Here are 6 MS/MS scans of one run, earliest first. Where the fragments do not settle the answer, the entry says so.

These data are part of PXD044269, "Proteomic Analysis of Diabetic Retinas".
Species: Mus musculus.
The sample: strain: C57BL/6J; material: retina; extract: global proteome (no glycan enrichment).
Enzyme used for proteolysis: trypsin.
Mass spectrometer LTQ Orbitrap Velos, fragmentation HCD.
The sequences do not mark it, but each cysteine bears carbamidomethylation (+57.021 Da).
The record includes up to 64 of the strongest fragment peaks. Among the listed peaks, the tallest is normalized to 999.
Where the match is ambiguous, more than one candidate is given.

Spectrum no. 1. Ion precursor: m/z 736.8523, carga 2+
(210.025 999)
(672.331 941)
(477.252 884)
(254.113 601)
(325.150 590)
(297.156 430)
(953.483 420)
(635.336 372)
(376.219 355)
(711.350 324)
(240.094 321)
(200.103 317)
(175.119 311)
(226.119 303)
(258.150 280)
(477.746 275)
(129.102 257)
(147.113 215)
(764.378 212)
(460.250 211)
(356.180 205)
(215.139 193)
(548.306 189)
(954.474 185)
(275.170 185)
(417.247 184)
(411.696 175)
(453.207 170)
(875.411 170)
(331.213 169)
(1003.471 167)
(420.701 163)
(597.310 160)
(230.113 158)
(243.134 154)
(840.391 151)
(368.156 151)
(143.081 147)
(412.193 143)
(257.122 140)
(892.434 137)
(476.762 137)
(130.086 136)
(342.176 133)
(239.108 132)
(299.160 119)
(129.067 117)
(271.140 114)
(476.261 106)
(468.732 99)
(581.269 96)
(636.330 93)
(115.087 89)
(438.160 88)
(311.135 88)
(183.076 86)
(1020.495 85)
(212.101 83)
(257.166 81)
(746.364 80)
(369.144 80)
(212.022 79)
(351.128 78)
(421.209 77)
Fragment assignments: {"y1-H2O": 129.102, "y1-NH3": 130.086, "y1": 147.113, "b2": 183.076, "a3": 226.119, "b3": 254.113, "int. AAQ": 271.140, "y2": 275.170, "a4": 297.156, "b4": 325.150, "int. AAAQ": 342.176, "y3": 376.219, "b5": 453.207, "y5": 548.306, "b6": 581.269, "y6": 635.336, "y13-H2O^2": 672.331, "y7-H2O": 746.364, "y7": 764.378, "y8-NH3": 875.411, "y8": 892.434, "y9-NH3": 1003.471, "y9": 1020.495}
Peptide call: [Glu->pyro-Glu]-EAAAQQQESATTQK 75%

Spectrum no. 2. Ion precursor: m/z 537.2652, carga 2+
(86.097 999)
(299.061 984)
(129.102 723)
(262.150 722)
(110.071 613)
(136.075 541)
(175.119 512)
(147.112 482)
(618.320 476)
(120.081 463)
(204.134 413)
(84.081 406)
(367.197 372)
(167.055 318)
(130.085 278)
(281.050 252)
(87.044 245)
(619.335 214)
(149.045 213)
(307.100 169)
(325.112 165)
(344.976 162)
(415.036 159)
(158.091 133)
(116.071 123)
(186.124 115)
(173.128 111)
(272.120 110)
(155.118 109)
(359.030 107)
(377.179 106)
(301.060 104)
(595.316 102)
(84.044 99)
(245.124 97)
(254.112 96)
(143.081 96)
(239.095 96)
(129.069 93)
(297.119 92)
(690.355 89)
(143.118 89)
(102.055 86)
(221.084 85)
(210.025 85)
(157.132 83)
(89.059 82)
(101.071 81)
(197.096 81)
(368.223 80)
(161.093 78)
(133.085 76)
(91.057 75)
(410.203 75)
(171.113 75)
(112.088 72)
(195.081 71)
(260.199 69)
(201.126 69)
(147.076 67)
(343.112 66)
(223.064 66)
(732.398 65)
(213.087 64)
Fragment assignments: {"a1": 84.044, "imm L/I": 86.097, "imm E": 102.055, "imm R-NH3": 112.088, "y1-NH3": 158.091, "y1": 175.119, "y2-NH3": 245.124, "y2": 262.150, "b4-H2O": 325.112, "y3": 377.179, "y6": 618.320}
Peptide call: [Glu->pyro-Glu]-EGSSIGAIDSR 35%

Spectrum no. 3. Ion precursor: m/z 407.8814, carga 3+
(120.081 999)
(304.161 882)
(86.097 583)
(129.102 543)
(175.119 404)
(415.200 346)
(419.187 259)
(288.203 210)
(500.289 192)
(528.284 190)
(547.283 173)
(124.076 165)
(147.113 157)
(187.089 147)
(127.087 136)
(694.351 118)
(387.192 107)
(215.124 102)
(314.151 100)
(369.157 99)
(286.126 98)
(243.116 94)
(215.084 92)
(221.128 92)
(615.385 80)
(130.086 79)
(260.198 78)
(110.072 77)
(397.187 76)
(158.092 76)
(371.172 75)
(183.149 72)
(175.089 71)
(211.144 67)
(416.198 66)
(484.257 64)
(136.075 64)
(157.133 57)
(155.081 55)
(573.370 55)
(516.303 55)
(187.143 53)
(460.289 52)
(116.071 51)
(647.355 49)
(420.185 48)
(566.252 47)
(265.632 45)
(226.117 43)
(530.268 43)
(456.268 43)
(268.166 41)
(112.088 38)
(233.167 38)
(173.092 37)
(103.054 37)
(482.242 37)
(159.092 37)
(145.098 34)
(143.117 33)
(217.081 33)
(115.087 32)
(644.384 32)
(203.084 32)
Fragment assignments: {"imm L/I": 86.097, "imm R-NH3": 112.088, "imm F": 120.081, "int. AT[Dehydrated]-CO": 127.087, "int. AT[Dehydrated]": 155.081, "y1-NH3": 158.092, "y1": 175.119, "b2-H2O": 243.116, "y4-NH3^2": 265.632, "b3-CH4SO": 268.166, "y2": 304.161, "b3-H2O": 314.151, "b4-H2O": 397.187, "b4": 415.200, "y3": 419.187, "a5": 500.289, "b5": 528.284, "y4": 547.283, "y5": 694.351}
Peptide call: M[Oxidation]LAT[Dehydrated]LFKDER 45%

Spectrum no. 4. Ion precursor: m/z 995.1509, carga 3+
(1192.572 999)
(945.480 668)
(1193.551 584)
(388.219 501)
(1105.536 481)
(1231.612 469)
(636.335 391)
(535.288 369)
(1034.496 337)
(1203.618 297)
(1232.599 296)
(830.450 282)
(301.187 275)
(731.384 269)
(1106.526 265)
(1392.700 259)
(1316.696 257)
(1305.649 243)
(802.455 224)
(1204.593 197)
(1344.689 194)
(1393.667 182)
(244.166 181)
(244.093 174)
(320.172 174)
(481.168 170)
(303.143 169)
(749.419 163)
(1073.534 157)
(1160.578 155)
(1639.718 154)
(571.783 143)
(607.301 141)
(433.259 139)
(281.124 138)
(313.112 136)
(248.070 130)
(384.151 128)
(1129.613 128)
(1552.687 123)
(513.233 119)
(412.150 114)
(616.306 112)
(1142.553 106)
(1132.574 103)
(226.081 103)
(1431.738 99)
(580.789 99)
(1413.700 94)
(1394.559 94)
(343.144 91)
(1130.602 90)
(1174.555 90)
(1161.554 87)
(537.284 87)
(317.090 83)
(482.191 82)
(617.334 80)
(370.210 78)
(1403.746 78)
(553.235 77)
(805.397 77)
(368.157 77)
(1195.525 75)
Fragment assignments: {"int. AD[Dehydrated]G": 226.081, "int. DQ": 244.093, "y2": 244.166, "int. SC": 248.070, "y3": 301.187, "b2-NH3": 303.143, "int. SAD[Dehydrated]G": 313.112, "b2": 320.172, "y4-H2O": 370.210, "y4": 388.219, "b3": 433.259, "int. PSNVD": 513.233, "y5": 535.288, "b10-H2O^2": 571.783, "b10^2": 580.789, "b11-H2O^2": 607.301, "b11^2": 616.306, "b5": 617.334, "y6": 636.335, "b6": 731.384, "y7": 749.419, "a7": 802.455, "b7": 830.450, "b8": 945.480, "y10": 1034.496, "b9": 1073.534, "y11": 1105.536, "a10": 1132.574, "b10-H2O": 1142.553, "b10": 1160.578, "b22^2": 1174.555, "y12": 1192.572, "a11": 1203.618, "b11": 1231.612, "y13": 1305.649, "a12": 1316.696, "b12": 1344.689, "y14": 1392.700, "b13-H2O": 1413.700, "b13": 1431.738}
Peptide call: YRLPSNVDQSALSCSLSAD[Dehydrated]GMLTFSGPK 85%
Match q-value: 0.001

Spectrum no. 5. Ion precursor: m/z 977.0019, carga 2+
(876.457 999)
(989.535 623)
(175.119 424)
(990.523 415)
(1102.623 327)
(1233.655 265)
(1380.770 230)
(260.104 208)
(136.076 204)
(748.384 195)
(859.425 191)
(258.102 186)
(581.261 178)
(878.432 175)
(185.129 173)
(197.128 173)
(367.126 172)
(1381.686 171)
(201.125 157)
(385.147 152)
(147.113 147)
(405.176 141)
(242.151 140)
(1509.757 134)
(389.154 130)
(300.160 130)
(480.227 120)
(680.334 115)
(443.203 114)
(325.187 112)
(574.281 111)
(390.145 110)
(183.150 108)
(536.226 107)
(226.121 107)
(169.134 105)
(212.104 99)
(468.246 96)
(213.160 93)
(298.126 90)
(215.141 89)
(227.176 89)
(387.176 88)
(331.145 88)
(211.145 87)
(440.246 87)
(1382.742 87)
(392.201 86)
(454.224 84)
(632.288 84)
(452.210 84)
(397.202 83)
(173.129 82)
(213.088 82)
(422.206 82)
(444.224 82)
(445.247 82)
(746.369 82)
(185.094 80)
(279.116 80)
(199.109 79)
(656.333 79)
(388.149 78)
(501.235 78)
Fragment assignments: {"y1": 175.119, "b2": 185.129, "int. PVGA": 325.187, "int. AMQ": 331.145, "int. FMI": 392.201, "int. QEF": 405.176, "b4": 444.224, "int. PVGAE[Methyl]": 468.246, "y6": 680.334, "y8-NH3": 859.425, "y8": 876.457, "y9": 989.535, "y10": 1102.623, "y11": 1233.655, "y13": 1509.757}
Peptide call: LAMQEFMILPVGAE[Methyl]SFR 85%
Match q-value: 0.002

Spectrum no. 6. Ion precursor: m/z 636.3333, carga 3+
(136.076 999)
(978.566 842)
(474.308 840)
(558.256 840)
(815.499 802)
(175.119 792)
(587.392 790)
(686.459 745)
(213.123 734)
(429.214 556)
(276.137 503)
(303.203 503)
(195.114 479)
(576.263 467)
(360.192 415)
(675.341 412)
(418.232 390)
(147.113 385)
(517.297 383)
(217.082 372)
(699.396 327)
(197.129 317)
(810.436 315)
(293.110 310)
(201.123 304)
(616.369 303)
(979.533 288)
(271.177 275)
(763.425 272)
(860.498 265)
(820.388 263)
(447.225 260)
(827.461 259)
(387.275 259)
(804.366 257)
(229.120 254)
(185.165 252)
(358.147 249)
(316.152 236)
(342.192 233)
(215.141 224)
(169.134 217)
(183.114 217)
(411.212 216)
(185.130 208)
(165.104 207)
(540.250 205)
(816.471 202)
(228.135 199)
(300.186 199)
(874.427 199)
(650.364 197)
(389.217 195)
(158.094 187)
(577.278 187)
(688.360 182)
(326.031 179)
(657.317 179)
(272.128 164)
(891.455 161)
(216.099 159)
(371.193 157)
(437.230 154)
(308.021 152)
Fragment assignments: {"y1": 147.113, "a2": 185.130, "b2-H2O": 195.114, "b2": 213.123, "y3": 303.203, "int. SEV": 316.152, "b3": 360.192, "int. VVDG": 371.193, "y4": 418.232, "b4-H2O": 429.214, "y8-H2O^2": 437.230, "b4": 447.225, "y5": 517.297, "b5-H2O": 558.256, "b5": 576.263, "y6": 616.369, "b6-H2O": 657.317, "b6": 675.341, "b7": 804.366, "y8-CH4SO": 827.461, "y8-NH3": 874.427, "y8": 891.455}
Peptide call: [Acetyl]-LGFSEVELVQM[Oxidation]VVDGVK 90%
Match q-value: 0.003